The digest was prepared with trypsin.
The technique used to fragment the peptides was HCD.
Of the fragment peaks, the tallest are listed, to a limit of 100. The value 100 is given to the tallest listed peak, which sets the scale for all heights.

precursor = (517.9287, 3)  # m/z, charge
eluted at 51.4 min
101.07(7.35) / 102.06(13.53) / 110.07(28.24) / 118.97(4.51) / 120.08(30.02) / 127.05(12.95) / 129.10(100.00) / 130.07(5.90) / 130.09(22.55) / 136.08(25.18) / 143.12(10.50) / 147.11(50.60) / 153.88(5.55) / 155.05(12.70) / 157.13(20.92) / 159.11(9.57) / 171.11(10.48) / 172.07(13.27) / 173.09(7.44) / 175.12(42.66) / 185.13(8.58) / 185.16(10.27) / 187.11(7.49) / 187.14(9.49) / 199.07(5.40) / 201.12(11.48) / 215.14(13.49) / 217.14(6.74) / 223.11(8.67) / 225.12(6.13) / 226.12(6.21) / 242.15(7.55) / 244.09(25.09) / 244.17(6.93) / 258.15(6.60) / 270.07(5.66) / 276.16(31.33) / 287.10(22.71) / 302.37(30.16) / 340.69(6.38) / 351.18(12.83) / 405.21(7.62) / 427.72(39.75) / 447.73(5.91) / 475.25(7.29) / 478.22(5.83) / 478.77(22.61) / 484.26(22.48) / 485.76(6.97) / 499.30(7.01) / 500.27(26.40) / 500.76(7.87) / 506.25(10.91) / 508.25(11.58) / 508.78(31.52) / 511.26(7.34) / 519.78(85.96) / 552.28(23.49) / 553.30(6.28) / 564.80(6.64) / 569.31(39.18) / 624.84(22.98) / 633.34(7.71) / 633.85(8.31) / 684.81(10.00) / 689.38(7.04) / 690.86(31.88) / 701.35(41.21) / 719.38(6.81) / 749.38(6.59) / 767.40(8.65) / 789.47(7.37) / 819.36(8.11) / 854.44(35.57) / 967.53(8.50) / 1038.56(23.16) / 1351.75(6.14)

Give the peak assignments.
175.12 (y1 +R) | 276.16 (y2 +T) | 405.21 (y3 +E) | 552.28 (y4 +F) | 340.69 (y5²⁺ +K) | 767.40 (y6 +S) | 854.44 (y7 +S) | 427.72 (y7²⁺) | 967.53 (y8 +I) | 484.26 (y8²⁺) | 1038.56 (y9 +A) | 519.78 (y9²⁺) | 569.31 (y10²⁺ +V) | 633.34 (y11²⁺ +Q) | 690.86 (y12²⁺ +D) | 172.07 (b2 +GN) | 287.10 (b3 +D) | 500.76 (b10²⁺) | 749.38 (y6-H2O) | 511.26 (y9-NH3²⁺) | 624.84 (y11-NH3²⁺) | 155.05 (b2-NH3) | 270.07 (b3-NH3) | 143.12 (internal-VA-CO) | 157.13 (internal-AI-CO) | 171.11 (internal-VA) | 185.13 (internal-AI) | 201.12 (internal-IS) | 244.09 (internal-DQ) | 101.07 (imm(Q)) | 102.06 (imm(E)) | 120.08 (imm(F))

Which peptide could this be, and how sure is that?
GNDQVAISSKFETR (prob. 99%)

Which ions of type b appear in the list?
b2, b3 and b10.

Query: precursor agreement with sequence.
By calculation the m/z is 517.9302, which means an error of -3.0 ppm.